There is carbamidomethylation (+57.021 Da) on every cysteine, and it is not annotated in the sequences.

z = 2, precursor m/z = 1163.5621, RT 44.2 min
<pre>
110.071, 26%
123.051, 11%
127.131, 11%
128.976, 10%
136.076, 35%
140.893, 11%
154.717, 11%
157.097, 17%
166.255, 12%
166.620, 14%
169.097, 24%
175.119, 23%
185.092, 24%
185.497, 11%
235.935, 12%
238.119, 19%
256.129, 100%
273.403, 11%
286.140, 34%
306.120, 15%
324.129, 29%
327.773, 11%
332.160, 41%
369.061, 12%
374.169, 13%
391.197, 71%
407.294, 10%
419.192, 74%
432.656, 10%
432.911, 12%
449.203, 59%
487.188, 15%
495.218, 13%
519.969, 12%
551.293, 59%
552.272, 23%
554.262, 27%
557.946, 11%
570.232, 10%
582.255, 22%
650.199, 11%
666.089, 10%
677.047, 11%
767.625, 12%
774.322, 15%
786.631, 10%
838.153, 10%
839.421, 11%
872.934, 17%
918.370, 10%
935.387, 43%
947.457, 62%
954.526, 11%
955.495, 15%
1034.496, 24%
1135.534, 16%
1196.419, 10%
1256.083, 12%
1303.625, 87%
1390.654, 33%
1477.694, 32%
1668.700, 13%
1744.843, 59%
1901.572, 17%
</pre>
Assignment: SPAYYPGLSSPATSPSPDSAAFR (prob. 0.99)
Modifications: none
Molecular formula: C104H152N26O35
Calculated monoisotopic mass: 2325.0913 Da
Precursor mass error: +7.9 ppm
Intensity explained: 59%
Backbone bonds with an ion: 12 of 22
Source protein: Tensin-1 (TNS1, Q9HBL0)
Protein positions: 1460-1482
Protein's organism: Homo sapiens
Observed mass: 2325.110 Da
Order taken from the database: S1-P2, P6-L8, P11-A12, P15-D18, S19-F22
Peak annotations: [(136.076, "Y immonium"), (157.097, "a2"), (169.097, "int(PA)"), (175.119, "y1"), (185.092, "b2"), (238.119, "b3-H2O"), (256.129, "b3"), (286.140, "int(TSP)"), (332.160, "int(PAY)"), (391.197, "a4"), (419.192, "b4"), (551.293, "y5"), (554.262, "a5"), (582.255, "b5"), (872.934, "y18^2"), (947.457, "y9"), (1034.496, "y10"), (1135.534, "y11"), (1303.625, "y13"), (1390.654, "y14"), (1477.694, "y15"), (1744.843, "y18")]

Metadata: Taxonomy: Homo sapiens. Sample details: clinical group: histologically normal; time: adult; material: lung; extract: basic reversed-phase peptide fractionation; method: basic reversed-phase fractionation, LTQ Orbitrap Velos; fraction: 24. Spectra were acquired by HCD fragmentation.